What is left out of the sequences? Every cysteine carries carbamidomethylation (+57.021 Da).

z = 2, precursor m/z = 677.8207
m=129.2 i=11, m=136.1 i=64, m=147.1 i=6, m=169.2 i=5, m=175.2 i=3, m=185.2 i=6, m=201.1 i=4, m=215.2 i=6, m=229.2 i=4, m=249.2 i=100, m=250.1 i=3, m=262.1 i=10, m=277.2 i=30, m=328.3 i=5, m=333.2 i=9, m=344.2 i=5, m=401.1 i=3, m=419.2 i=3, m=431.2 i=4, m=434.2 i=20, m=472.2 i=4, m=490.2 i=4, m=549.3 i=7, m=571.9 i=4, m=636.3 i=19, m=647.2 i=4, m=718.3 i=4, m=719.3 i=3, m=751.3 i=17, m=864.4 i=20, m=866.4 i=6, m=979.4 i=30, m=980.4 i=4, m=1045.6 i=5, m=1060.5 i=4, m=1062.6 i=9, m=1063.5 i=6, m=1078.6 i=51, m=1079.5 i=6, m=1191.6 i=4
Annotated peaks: 129.2 [y1-H2O] | 147.1 [y1] | 249.2 [a2] | 262.1 [y2] | 277.2 [b2] | 333.2 [y3] | 434.2 [y4] | 490.2 [y9 2+] | 549.3 [y5] | 636.3 [y6] | 719.3 [b6] | 751.3 [y7] | 864.4 [y8] | 979.4 [y9] | 980.4 [y9 13C] | 1060.5 [y10-H2O] | 1078.6 [y10] | 1079.5 [y10 13C] | 1191.6 [y11]
Rank 1: YIVDLDSDTADK, probability 0.99
Molecular formula: C58H91N13O24; Calculated mass: 1353.6300 Da; Bonds covered: 11 of 11; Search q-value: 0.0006; Taxon: Homo sapiens; Precursor neutral mass: 1353.627 Da; Peptide ends: one end was not made by the enzyme; Residues the ladder does not order: none

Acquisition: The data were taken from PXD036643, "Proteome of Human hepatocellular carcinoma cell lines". The sample comes from Homo sapiens. Sample details: run type: fraction series; strain: HCCLM3; material: cultured cells; health: hepatocellular carcinoma; medium: DMEM with 10% fetal bovine serum; extract: whole-cell lysate tryptic peptides, high-pH reversed-phase fractionated; fraction: 1. The peptides come from proteins digested with trypsin. Acquired on Q Exactive HF with HCD. Fragments were measured at unit resolution, so match them within 0.5 m/z.